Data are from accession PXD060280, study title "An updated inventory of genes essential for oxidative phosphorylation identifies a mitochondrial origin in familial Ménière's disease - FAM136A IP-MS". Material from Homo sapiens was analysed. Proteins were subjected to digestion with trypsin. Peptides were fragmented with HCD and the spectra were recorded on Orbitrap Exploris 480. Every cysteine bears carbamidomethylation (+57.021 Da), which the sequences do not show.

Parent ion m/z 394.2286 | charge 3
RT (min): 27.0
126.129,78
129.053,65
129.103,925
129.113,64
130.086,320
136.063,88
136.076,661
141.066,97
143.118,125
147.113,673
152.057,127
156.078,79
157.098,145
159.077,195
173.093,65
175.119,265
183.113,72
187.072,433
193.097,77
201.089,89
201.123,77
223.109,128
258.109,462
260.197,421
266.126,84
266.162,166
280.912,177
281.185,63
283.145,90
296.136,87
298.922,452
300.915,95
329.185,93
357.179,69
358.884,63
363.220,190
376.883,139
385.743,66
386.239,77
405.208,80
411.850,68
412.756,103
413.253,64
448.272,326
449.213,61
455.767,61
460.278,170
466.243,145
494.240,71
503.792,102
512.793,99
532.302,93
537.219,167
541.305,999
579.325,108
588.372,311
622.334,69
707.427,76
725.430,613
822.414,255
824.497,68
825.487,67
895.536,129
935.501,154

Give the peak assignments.
147.113 is y1, 260.197 is y2, 460.278 is y4, 588.372 is y5, 725.430 is y6, 363.220 is y6^2, 824.497 is y7, 412.756 is y7^2, 895.536 is y8, 448.272 is y8^2, 512.793 is y9^2, 541.305 is y10^2, 157.098 is b2, 357.179 is b4, 130.086 is y1-17, 707.427 is y6-18, 503.792 is y9-18^2, 532.302 is y10-18^2, 129.103 is a2, 329.185 is a4, 159.077 is int(GE-28), 173.093 is int(EA-28), 187.072 is int(GE), 201.089 is int(EA), 258.109 is int(GEA), 266.162 is int(HK), 466.243 is int(HKAE)

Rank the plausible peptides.
1) VGEAVHKAELK	99%

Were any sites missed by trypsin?
1, namely after K7.